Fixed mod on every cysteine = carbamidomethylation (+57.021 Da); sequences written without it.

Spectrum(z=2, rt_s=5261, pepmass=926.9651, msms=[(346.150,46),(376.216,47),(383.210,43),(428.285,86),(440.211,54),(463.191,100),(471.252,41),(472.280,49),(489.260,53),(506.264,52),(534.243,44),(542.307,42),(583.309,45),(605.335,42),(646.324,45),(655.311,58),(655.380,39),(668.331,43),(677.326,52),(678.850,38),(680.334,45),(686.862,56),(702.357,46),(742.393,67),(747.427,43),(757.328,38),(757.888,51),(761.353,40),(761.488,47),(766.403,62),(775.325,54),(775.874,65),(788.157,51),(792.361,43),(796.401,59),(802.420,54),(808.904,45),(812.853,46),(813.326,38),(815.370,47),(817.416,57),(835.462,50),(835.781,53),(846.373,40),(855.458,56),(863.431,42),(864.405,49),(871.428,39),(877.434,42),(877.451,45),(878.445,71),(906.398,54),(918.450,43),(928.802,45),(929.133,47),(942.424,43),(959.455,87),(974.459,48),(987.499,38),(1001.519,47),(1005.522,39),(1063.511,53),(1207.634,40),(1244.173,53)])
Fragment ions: 463.191: y5+, 677.326: y7+, 877.451: y9+, 792.361: b6+, 959.455: b8-NH3+, 918.450: p-NH3++
Best candidate: YTLNNWLATVTLGQAGM (prob. 0.55)

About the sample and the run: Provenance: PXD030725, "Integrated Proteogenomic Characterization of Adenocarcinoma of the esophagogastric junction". The sample is from Homo sapiens. Sample details: material: esophagogastric junction tissue. Proteolysis: trypsin. Instrument = autoflex.